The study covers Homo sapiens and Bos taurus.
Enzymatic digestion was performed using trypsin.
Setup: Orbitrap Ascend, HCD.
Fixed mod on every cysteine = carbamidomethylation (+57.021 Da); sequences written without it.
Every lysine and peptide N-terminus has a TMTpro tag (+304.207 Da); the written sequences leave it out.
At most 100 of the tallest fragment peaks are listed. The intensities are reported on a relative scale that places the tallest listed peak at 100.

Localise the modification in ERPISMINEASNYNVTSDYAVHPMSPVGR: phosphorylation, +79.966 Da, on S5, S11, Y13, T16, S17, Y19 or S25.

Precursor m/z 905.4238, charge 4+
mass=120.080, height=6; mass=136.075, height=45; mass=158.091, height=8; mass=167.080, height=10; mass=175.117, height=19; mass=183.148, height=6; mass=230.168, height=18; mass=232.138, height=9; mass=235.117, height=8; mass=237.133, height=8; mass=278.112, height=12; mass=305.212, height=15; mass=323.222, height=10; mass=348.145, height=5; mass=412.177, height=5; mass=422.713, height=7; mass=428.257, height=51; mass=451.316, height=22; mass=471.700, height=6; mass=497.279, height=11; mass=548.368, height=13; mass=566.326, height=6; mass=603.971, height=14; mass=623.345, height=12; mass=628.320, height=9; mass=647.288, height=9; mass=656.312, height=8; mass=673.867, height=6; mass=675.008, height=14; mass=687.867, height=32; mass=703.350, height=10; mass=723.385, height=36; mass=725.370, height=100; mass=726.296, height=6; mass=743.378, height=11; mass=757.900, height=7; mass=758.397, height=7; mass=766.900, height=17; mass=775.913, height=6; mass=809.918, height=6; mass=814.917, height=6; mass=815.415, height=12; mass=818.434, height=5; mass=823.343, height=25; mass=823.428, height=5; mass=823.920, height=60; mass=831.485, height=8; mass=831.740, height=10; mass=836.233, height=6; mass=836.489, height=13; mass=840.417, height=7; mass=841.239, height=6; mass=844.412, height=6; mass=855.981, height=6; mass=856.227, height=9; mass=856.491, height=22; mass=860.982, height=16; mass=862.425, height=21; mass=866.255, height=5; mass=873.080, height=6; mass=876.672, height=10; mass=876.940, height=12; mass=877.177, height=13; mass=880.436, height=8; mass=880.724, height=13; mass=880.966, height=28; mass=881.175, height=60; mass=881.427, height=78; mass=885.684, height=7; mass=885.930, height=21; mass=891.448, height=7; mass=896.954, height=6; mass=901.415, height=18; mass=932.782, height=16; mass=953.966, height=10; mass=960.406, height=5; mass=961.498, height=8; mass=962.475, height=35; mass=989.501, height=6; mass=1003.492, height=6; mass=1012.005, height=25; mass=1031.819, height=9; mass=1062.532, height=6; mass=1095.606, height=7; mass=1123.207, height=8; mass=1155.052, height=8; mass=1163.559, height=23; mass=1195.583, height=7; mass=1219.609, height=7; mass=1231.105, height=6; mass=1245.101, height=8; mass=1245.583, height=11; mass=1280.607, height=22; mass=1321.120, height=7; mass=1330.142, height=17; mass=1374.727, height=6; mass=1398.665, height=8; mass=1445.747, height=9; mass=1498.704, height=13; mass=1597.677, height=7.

ERPISMINEASNYNVTSDYAVHPMS[Phospho]PVGR, with S25 as the site. Compatible with y7 at 823.343, b20++ at 1280.607 and b21++ at 1330.142: S25. Not compatible: Y19. S25 accounts for y7 at 823.343, b18++ at 1163.559 and b20++ at 1280.607, which S17 cannot do. A fit to y7 at 823.343, b18++ at 1163.559 and b20++ at 1280.607 is obtained with S25 and not with T16.

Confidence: good
Annotated peaks: 136.075 is imm(Y) | 158.091 is y1-NH3 | 175.117 is y1 | 232.138 is y2 | 235.117 is int HP | 237.133 is int VH | 278.112 is int NY | 305.212 is cleaved tag | 412.177 is y7++ | 428.257 is y4 | 471.700 is y8-H2O++ | 497.279 is y5-H3PO4 | 566.326 is b7++ | 623.345 is b8++ | 628.320 is y6-H3PO4 | 647.288 is y11++ | 687.867 is b9++ | 723.385 is b10++ | 725.370 is y7-H3PO4 | 726.296 is y6 | 757.900 is b11-H2O++ | 758.397 is b11-H2O++ iso1 | 766.900 is b11++ | 814.917 is b12-H2O++ | 815.415 is b12-NH3++ | 823.343 is y7 | 823.920 is b12++ | 862.425 is y8-H3PO4 | 932.782 is b22+++ | 953.966 is b14-NH3++ | 960.406 is y8 | 961.498 is y9-H3PO4 | 962.475 is b14++ | 1003.492 is b15-NH3++ | 1012.005 is b15++ | 1062.532 is b16++ | 1155.052 is b18-NH3++ | 1163.559 is b18++ | 1195.583 is y11-H3PO4 | 1280.607 is b20++ | 1330.142 is b21++ | 1374.727 is b9 | 1398.665 is b22++ | 1498.704 is y14-H3PO4